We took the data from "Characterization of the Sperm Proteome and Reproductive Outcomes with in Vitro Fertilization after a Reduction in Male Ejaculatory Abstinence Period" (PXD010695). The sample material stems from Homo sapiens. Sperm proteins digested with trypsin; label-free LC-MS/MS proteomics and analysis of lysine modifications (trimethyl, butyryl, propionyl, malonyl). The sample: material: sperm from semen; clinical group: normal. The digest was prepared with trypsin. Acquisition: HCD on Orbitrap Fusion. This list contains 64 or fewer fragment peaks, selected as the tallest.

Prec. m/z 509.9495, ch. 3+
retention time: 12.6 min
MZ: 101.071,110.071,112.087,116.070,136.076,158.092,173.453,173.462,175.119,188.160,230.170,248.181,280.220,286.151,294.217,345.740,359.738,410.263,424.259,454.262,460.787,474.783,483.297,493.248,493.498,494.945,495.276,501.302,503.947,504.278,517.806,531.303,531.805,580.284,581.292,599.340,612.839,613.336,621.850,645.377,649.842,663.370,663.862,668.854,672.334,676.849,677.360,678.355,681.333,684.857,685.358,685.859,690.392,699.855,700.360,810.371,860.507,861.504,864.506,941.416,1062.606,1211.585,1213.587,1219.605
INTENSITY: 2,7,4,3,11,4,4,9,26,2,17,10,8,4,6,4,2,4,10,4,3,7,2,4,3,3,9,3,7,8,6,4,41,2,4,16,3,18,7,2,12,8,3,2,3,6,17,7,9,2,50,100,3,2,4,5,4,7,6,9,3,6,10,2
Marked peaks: 101.071 immonium Q; 112.087 immonium R-NH3; 136.076 immonium Y; 158.092 y1-NH3; 175.119 y1; 230.170 intact tag; 286.151 y2-NH3; 294.217 b1++; 359.738 b2++; 424.259 b3++; 474.783 b4++; 503.947 precursor-H2O+++; 504.278 precursor-NH3+++; 531.805 b5++; 580.284 y4; 613.336 b6++; 668.854 b7-NH3++; 677.360 b7++; 681.333 y5; 810.371 y6; 941.416 y7; 1062.606 b5
ID: (+229.16)-K(+229.16)METNYQR [almost certain]
Modified residues: a TMT 6/10/11-plex tag on the N-terminus and a TMT 6/10/11-plex tag on K1; Formula: C60[13C]8H112N16[15N]2O19S; Theoretical neutral mass: 1526.8281 Da; Share of listed intensity explained: 37%; Bonds covered: 7 of 7; Taxon: Homo sapiens; Observed mass: 1526.827 Da; Residues the ladder does not order: none